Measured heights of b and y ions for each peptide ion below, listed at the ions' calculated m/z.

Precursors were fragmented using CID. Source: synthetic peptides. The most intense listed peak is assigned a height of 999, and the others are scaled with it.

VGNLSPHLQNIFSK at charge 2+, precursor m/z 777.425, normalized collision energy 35
234.145 25 y2
271.140 49 b3
353.188 1 b7²⁺
381.213 130 y3
384.224 47 b4
425.245 24 y7²⁺
471.256 109 b5
473.759 7 b9²⁺
493.775 36 y8²⁺
494.297 69 y4
530.780 40 b10²⁺
542.301 87 y9²⁺
568.309 28 b6
585.817 35 y10²⁺
587.322 6 b11²⁺
608.340 85 y5
642.359 73 y11²⁺
660.857 11 b12²⁺
699.380 130 y12²⁺
704.373 46 b13²⁺
705.368 85 b7
727.891 188 y13²⁺
736.399 112 y6
818.452 95 b8
849.483 127 y7
946.510 73 b9
986.542 77 y8
1060.553 40 b10
1083.595 999 y9
1170.627 351 y10
1173.637 186 b11
1283.711 15 y11
1320.706 118 b12
1407.738 48 b13
1454.775 2 y13

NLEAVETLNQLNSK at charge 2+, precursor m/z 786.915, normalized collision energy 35
228.134 25 b2
234.145 61 y2
348.188 319 y3
357.177 109 b3
408.732 3 y7²⁺
428.214 203 b4
459.256 1 y8²⁺
461.272 232 y4
527.282 326 b5
573.312 11 y10²⁺
589.330 220 y5
656.325 239 b6
673.352 101 y12²⁺
703.373 999 y6
729.894 31 y13²⁺
757.373 189 b7
816.457 301 y7
870.457 326 b8
917.505 538 y8
984.500 135 b9
1046.548 895 y9
1112.558 272 b10
1145.616 285 y10
1216.653 297 y11
1225.642 655 b11
1339.685 297 b12
1345.696 132 y12
1426.717 83 b13

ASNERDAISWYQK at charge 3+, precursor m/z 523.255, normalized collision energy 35
147.113 1 y1
159.076 28 b2
219.621 4 y3²⁺
273.119 7 b3
275.171 23 y2
279.635 6 b5²⁺
312.661 29 y4²⁺
337.149 18 b6²⁺
356.177 253 y5²⁺
372.667 98 b7²⁺
402.162 19 b4
412.719 130 y6²⁺
429.209 428 b8²⁺
438.235 166 y3
448.237 24 y7²⁺
472.725 134 b9²⁺
505.751 123 y8²⁺
558.263 42 b5
565.765 31 b10²⁺
583.801 38 y9²⁺
624.314 209 y4
647.297 33 b11²⁺
648.323 66 y10²⁺
673.290 40 b6
705.344 504 y11²⁺
711.326 999 b12²⁺
711.346 999 y5
744.327 249 b7
748.860 117 y12²⁺
824.430 87 y6
857.411 145 b8
895.467 12 y7
944.443 21 b9
1010.494 4 y8
1130.522 4 b10
1293.586 1 b11

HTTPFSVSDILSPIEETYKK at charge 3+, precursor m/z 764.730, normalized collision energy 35
219.111 2 b4²⁺
239.114 60 b2
270.163 17 y4²⁺
275.208 18 y2
336.161 11 b6²⁺
340.162 65 b3
385.695 78 b7²⁺
399.206 26 y6²⁺
429.211 56 b8²⁺
437.214 18 b4
438.271 67 y3
455.748 36 y7²⁺
504.274 451 y8²⁺
539.319 107 y4
543.267 171 b10²⁺
547.790 553 y9²⁺
584.283 94 b5
599.809 112 b11²⁺
604.332 233 y10²⁺
643.325 212 b12²⁺
660.874 326 y11²⁺
668.361 126 y5
671.315 187 b6
691.851 82 b13²⁺
718.388 94 y12²⁺
748.393 236 b14²⁺
761.904 3 y13²⁺
770.383 82 b7
797.404 176 y6
811.438 64 y14²⁺
812.914 35 b15²⁺
854.954 106 y15²⁺
857.415 71 b8
877.436 26 b16²⁺
910.488 145 y7
928.488 70 y16²⁺
972.442 523 b9
977.014 719 y17²⁺
1007.541 999 y8
1009.491 216 b18²⁺
1027.538 946 y18²⁺
1073.539 130 b19²⁺
1078.062 469 y19²⁺
1085.526 286 b10
1094.573 940 y9
1198.610 129 b11
1207.657 318 y10
1285.642 107 b12
1320.741 31 y11
1382.695 37 b13
1435.768 19 y12
1495.779 7 b14
1522.800 38 y13
1708.900 2 y15
1753.864 1 b16

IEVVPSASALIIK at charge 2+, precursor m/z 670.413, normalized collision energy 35
243.134 140 b2
260.197 7 y2
342.202 241 b3
373.281 9 y3
441.271 209 b4
450.282 52 y9²⁺
486.365 7 y4
499.816 19 y10²⁺
538.324 6 b5
549.350 4 y11²⁺
557.402 8 y5
613.871 8 y12²⁺
625.356 5 b6
644.434 19 y6
696.393 11 b7
715.471 8 y7
783.425 4 b8
802.503 14 y8
854.462 4 b9
899.556 999 y9
967.546 8 b10
998.624 110 y10
1080.630 14 b11
1097.693 135 y11
1193.714 9 b12
1226.735 3 y12

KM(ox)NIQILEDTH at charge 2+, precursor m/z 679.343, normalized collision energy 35
257.124 512 y2
276.138 57 b2
316.165 3 b5²⁺
364.185 3 y6²⁺
372.151 309 y3
390.181 18 b3
428.214 3 y7²⁺
429.249 14 b7²⁺
484.756 38 y8²⁺
501.194 407 y4
503.265 168 b4
541.777 11 y9²⁺
551.284 49 b9²⁺
601.808 69 b10²⁺
614.278 886 y5
615.295 483 y10²⁺
631.323 137 b5
727.362 460 y6
744.407 350 b6
855.421 394 y7
857.491 375 b7
968.505 166 y8
986.534 316 b8
1082.548 344 y9
1101.561 999 b9
1202.609 655 b10
1229.583 367 y10

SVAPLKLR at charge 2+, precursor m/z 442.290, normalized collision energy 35
175.119 17 y1
187.108 207 b2
258.145 97 b3
288.203 30 y2
313.721 481 y5²⁺
349.240 999 y6²⁺
355.198 6 b4
355.234 6 b7²⁺
398.774 29 y7²⁺
416.298 89 y3
468.282 4 b5
529.382 68 y4
596.377 2 b6
626.435 560 y5
697.472 314 y6
709.461 15 b7
796.540 1 y7

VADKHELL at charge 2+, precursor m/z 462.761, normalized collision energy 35
132.102 7 y1
171.113 81 b2
245.186 70 y2
256.147 1 y4²⁺
276.150 6 b5²⁺
286.140 35 b3
320.195 22 y5²⁺
340.672 97 b6²⁺
374.229 30 y3
377.708 93 y6²⁺
397.214 999 b7²⁺
413.227 189 y7²⁺
414.235 102 b4
511.287 40 y4
551.294 18 b5
639.382 58 y5
680.336 167 b6
754.409 201 y6
793.420 70 b7
825.446 74 y7

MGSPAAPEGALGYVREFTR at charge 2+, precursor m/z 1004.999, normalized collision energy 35
423.235 173 y3
444.191 49 b5
515.228 98 b6
552.278 147 y4
570.812 47 y9²⁺
606.330 39 y10²⁺
612.281 54 b7
634.841 999 y11²⁺
699.362 55 y12²⁺
729.364 34 b15²⁺
741.324 141 b8
747.889 399 y13²⁺
783.407 605 y14²⁺
793.885 23 b16²⁺
798.345 30 b9
807.447 49 y6
818.926 140 y15²⁺
867.419 773 b17²⁺
867.452 773 y16²⁺
910.968 388 y17²⁺
939.479 242 y18²⁺
970.510 70 y7
982.466 390 b11
1027.532 104 y8
1039.488 22 b12
1140.616 64 y9
1202.551 28 b13
1211.653 41 y10
1268.675 543 y11
1301.620 37 b14
1397.717 39 y12
1457.721 148 b15
1494.770 275 y13
1565.807 45 y14
1586.763 260 b16
1636.844 3 y15
1733.832 43 b17
1733.897 43 y16
1820.929 5 y17
1834.879 226 b18

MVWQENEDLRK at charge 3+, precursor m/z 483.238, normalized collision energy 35
147.113 1 y1
208.653 3 y3²⁺
231.116 100 b2
266.166 3 y4²⁺
303.214 2 y2
330.687 2 y5²⁺
387.709 9 y6²⁺
416.298 9 y3
417.195 11 b3
452.230 26 y7²⁺
516.259 62 y8²⁺
531.325 4 y4
545.254 4 b4
609.299 999 y9²⁺
651.301 4 b10²⁺
658.833 332 y10²⁺
660.367 39 y5
674.297 4 b5
774.410 3 y6
788.340 1 b6
903.453 4 y7
917.382 1 b7
1032.409 1 b8

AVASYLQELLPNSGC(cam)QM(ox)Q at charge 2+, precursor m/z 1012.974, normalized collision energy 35
294.112 1 y2
329.182 1 b4
422.170 2 y3
492.245 2 b5
582.201 4 y4
605.329 7 b6
639.223 8 y5
726.255 13 y6
733.388 12 b7
840.297 9 y7
862.430 19 b8
937.350 999 y8
975.515 173 b9
1050.434 200 y9
1088.599 578 b10
1163.518 26 y10
1185.651 4 b11
1292.561 29 y11
1299.694 11 b12
1386.726 11 b13
1420.620 19 y12
1443.748 3 b14
1533.704 7 y13
1603.778 5 b15
1696.767 5 y14
1731.837 2 b16
1783.799 1 y15
1878.872 2 b17

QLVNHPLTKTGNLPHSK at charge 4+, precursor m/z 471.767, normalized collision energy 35
147.113 9 y1
156.757 5 y4³⁺
186.106 5 y3²⁺
194.452 1 y5³⁺
234.145 25 y2
242.150 12 b2
285.156 4 y8³⁺
291.174 6 y5²⁺
327.854 1 y9³⁺
341.218 18 b3
344.538 9 b9³⁺
345.190 4 b6²⁺
361.537 9 y10³⁺
371.204 33 y3
376.706 9 y7²⁺
399.231 14 y11³⁺
427.230 44 y8²⁺
431.582 999 y12³⁺
435.242 38 b12³⁺
452.256 203 b8²⁺
455.261 155 b4
468.257 5 y4
472.937 2 b13³⁺
477.269 47 y13³⁺
491.277 8 y9²⁺
515.283 420 y14³⁺
516.303 121 b9²⁺
541.801 92 y10²⁺
548.306 497 y15³⁺
550.974 33 b15³⁺
566.827 4 b10²⁺
579.985 163 b16³⁺
581.341 26 y5
586.000 60 y16³⁺
592.320 30 b5
595.338 33 b11²⁺
598.343 61 y11²⁺
646.870 241 y12²⁺
652.359 3 b12²⁺
689.373 3 b6
695.383 6 y6
715.399 22 y13²⁺
752.405 13 y7
772.421 2 y14²⁺
802.457 1 b7
853.453 6 y8
869.473 1 b16²⁺
981.548 2 y9
1082.595 1 y10

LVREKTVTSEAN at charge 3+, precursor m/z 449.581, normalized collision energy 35
133.061 33 y1
185.134 3 b3²⁺
204.098 17 y2
213.160 4 b2
313.703 2 b5²⁺
333.140 3 y3
364.227 2 b6²⁺
369.261 7 b3
413.761 29 b7²⁺
420.173 7 y4
425.219 3 y8²⁺
464.285 29 b8²⁺
489.741 2 y9²⁺
498.303 4 b4
507.801 27 b9²⁺
521.220 4 y5
567.791 3 y10²⁺
572.322 126 b10²⁺
607.841 999 b11²⁺
620.289 1 y6
626.398 2 b5
721.336 1 y7
727.446 1 b6
826.515 1 b7
849.431 1 y8
927.562 1 b8
978.474 1 y9
1014.594 1 b9

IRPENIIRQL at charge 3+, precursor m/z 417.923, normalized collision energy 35
132.102 13 y1
184.126 1 b3²⁺
248.648 3 b4²⁺
260.160 10 y2
265.176 189 y4²⁺
270.192 33 b2
305.669 117 b5²⁺
321.719 84 y5²⁺
362.211 808 b6²⁺
367.245 2 b3
378.740 16 y6²⁺
416.262 1 y3
443.261 1 y7²⁺
491.788 63 y8²⁺
496.288 47 b4
496.804 47 b8²⁺
529.346 999 y4
560.833 114 b9²⁺
569.838 24 y9²⁺
610.331 363 b5
642.430 42 y5
723.415 173 b6
756.473 2 y6
992.600 1 b8